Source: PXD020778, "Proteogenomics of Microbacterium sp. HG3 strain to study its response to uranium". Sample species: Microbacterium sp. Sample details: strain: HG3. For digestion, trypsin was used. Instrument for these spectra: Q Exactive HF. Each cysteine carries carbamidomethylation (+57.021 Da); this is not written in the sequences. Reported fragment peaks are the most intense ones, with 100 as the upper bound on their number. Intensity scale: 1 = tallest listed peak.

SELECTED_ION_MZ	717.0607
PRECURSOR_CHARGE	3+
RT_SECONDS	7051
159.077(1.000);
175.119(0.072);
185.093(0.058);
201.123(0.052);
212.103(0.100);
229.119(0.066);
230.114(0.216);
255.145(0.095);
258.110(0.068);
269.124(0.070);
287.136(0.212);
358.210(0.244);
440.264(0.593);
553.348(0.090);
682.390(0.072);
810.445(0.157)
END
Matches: {"TGAGVEDLLDRLVQEIPAPR": "90%"}
Formula: C93H157N27O31 | Precursor error: +3.0 ppm | Matched intensity: 90% | Bond coverage: 8 of 19 | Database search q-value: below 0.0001 | Order not fixed by the main ion series: T1-G2, V5-V13, P17-P19
Peak assignments:
159.077  b_2
175.119  y_1
201.123  internal VE-CO
212.103  b_3-H2O
229.119  internal VE
230.114  b_3
255.145  y_2-NH3
258.110  internal QE
269.124  b_4-H2O
287.136  b_4
440.264  y_4
553.348  y_5
682.390  y_6
810.445  y_7